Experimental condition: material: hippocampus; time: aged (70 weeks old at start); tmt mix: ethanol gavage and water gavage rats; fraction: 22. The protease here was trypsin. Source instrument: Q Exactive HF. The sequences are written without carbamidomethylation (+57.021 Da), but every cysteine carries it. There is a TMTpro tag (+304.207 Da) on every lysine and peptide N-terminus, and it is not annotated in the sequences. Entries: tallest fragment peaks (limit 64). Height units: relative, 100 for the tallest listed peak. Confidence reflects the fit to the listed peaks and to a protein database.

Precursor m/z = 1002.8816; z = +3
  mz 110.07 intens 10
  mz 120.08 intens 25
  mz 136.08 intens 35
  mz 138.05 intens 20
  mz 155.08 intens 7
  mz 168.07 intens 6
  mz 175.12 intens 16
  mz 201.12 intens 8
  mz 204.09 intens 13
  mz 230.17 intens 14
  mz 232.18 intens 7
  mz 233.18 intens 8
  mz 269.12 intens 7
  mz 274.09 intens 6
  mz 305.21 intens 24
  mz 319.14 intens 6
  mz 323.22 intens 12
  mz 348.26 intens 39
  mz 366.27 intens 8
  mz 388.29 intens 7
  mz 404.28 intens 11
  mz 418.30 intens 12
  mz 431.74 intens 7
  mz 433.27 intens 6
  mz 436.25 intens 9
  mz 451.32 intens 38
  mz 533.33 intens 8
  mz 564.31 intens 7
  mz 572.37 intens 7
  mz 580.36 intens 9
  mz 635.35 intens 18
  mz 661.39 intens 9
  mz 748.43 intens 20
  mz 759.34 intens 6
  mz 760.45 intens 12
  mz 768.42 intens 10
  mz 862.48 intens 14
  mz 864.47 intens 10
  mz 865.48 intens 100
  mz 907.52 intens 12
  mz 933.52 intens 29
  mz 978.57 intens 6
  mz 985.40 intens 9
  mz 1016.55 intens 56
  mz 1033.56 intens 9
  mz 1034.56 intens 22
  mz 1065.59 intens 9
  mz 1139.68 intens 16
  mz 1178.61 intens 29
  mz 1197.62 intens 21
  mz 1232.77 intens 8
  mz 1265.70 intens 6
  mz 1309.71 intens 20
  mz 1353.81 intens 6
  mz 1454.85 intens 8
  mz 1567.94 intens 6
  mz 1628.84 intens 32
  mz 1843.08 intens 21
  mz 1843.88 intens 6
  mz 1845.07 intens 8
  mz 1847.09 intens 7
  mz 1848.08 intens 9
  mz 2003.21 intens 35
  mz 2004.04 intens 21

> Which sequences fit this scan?
QMALNATYIFNGLTVSIPGMEK
Conf.: 0.99
Other possibilities: n/a

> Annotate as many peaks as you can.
{"865.48": "y5", "1016.55": "b7-H2O", "451.32": "y1", "136.08": "imm Y", "1628.84": "b12", "933.52": "b6", "120.08": "imm F", "305.21": "intact tag", "1034.56": "b7", "1197.62": "b8", "748.43": "b4", "635.35": "b3", "862.48": "b5", "768.42": "y4", "1065.59": "y7", "580.36": "y2", "201.12": "internal-TV", "564.31": "b2", "155.08": "internal-PG", "433.27": "b1", "319.14": "internal-FNG", "978.57": "y6", "1265.70": "y9"}